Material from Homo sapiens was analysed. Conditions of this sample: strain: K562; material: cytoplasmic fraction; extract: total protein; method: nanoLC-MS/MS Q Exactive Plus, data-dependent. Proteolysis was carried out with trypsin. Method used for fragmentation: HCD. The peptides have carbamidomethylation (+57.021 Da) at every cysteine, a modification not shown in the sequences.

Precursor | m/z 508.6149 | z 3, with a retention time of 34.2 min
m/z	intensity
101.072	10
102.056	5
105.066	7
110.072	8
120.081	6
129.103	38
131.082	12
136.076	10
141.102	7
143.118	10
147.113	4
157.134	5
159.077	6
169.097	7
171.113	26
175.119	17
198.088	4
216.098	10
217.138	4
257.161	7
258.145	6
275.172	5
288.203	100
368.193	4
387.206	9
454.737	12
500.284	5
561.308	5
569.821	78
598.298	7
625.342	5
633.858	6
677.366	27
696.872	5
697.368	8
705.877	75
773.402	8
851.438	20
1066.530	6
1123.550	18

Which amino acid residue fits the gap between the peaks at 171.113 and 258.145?
Spacing 87.032 -> serine (S), residue mass 87.032.

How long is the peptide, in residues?
Its length is 14 residues.

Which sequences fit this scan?
LGSQPIRASNPDLR (99%)

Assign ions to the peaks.
101.07 (immonium Q), 131.08 (int AS-CO), 143.12 (a(2)), 159.08 (int AS), 171.11 (b(2)), 175.12 (y(1)), 198.09 (int SQ-H2O), 216.10 (int SQ), 258.15 (b(3)), 288.20 (y(2)), 368.19 (b(4)-H2O), 500.28 (y(4)), 561.31 (b(11)++), 569.82 (y(10)++), 625.34 (y(11)-NH3++), 677.37 (y(12)++), 696.87 (y(13)-H2O++), 697.37 (y(13)-NH3++), 705.88 (y(13)++)

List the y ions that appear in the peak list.
y1, y2, y4, y10, y12 and y13.

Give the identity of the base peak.
At m/z 288.203: y(2), corresponding to the last 2 residues (LR), charge 1+.

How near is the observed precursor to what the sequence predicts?
Since the calculated m/z is 508.6145, the error works out to +0.8 ppm.